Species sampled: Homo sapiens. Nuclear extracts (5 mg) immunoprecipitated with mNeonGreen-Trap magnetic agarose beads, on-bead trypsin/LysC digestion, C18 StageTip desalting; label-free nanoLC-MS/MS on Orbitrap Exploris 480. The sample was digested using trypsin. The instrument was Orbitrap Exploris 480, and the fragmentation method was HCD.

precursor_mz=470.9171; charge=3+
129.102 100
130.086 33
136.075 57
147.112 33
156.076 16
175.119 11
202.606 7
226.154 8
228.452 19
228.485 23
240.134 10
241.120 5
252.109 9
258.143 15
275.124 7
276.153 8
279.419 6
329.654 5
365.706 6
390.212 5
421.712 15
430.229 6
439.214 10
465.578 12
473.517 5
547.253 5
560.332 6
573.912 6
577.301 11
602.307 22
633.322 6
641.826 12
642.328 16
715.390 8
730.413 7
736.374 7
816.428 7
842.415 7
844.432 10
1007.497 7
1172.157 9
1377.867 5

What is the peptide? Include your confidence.
KEFRNPSIYEK
Chance of being right: 0.99
Other possibilities: none in contention

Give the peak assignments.
147.112 → y1 +K
276.153 → y2 +E
439.214 → y3 +Y
736.374 → y6 +PSI
577.301 → y9(2+) +FRN
641.826 → y10(2+) +E
258.143 → b2 +KE
430.229 → b7(2+)
129.102 → y1-18
130.086 → y1-17
633.322 → y10-17(2+)
240.134 → b2-18
241.120 → b2-17
842.415 → b7-17
421.712 → b7-17(2+)
136.075 → Y immonium
642.328 → y10(2+) M+1